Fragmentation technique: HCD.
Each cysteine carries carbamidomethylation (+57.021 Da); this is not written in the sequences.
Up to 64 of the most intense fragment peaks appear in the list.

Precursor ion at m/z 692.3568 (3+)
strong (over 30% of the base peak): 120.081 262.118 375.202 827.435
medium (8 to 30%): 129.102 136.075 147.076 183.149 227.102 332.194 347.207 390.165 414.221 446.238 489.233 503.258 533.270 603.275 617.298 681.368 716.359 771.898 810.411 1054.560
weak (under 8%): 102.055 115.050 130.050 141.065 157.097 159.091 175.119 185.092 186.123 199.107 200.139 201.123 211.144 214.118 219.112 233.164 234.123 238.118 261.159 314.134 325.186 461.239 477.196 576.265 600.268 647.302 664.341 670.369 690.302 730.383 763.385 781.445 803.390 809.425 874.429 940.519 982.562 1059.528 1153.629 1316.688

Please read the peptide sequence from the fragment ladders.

Precursor m/z = 692.3568, charge = 3+, neutral mass = 2074.049 Da.

y series, reading in from the C-terminus, initial value water plus a proton (19.018):
y1 147.076: +128.058 = Q
y3 332.194: +185.118 = a gap, perhaps G + K
y5 503.258: +171.064 = a gap, perhaps G + N
y6 617.298: +114.040 = N
y7 730.383: +113.085 = L/I
y8 827.435: +97.052 = P
y9 940.519: +113.084 = L/I
y10 1054.560: +114.041 = N
y11 1153.629: +99.069 = V
y12 1316.688: +163.059 = Y
Gap from the last y ion to MH+: 758.37 = a gap that this step does not resolve

b ladder, read from the N-terminal end, beginning with a proton (1.007):
b ion 115.050: +114.043 = maybe N, or G + G
b ion 262.118: +147.068 = F
b ion 375.202: +113.084 = L/I
b ion 446.238: +71.036 = A
b ion 533.270: +87.032 = S

Given the precursor mass, the b ion at 533.270 and the y ion at 1316.688 break bonds that are 226.11 apart: a gap, perhaps E + P

Sequence with mass gaps: [gap 114.043]FLAS[gap 226.11]YVNLPLN[gap 171.064][gap 185.118]Q. I and L are not distinguished.

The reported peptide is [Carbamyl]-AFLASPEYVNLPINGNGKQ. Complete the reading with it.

[Carbamyl]-A weighs 114.043, for the gap of 114.043.
PE weighs 226.095, for the gap of 226.11.
GN weighs 171.064, for the gap of 171.064.
GK weighs 185.116, for the gap of 185.118.
Total: 2074.048 Da calculated, 2074.049 Da from the precursor.

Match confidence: 0.99
Interpreted peaks: 147.076 = y1, 332.194 = y3, 503.258 = y5, 617.298 = y6, 730.383 = y7, 827.435 = y8, 414.221 = y8 2+, 940.519 = y9, 1054.560 = y10, 1153.629 = y11, 1316.688 = y12, 771.898 = y14 2+, 115.050 = b1, 262.118 = b2, 375.202 = b3, 446.238 = b4, 533.270 = b5, 130.050 = y1-NH3, 600.268 = y6-NH3, 810.411 = y8-NH3, 763.385 = y14-NH3 2+, 234.123 = a2, 347.207 = a3, 157.097 = int SP-CO, 183.149 = int LP-CO, 185.092 = int SP, 186.123 = int GK, 199.107 = int PE-CO, 211.144 = int LP, 214.118 = int VN, 227.102 = int PE, 233.164 = int FL-CO, 261.159 = int FL, 314.134 = int SPE, 325.186 = int NLP, 390.165 = int PEY, 477.196 = int SPEY, 489.233 = int PEYV, 603.275 = int PEYVN, 716.359 = int PEYVNL, 102.055 = imm. E, 120.081 = imm. F, 136.075 = imm. Y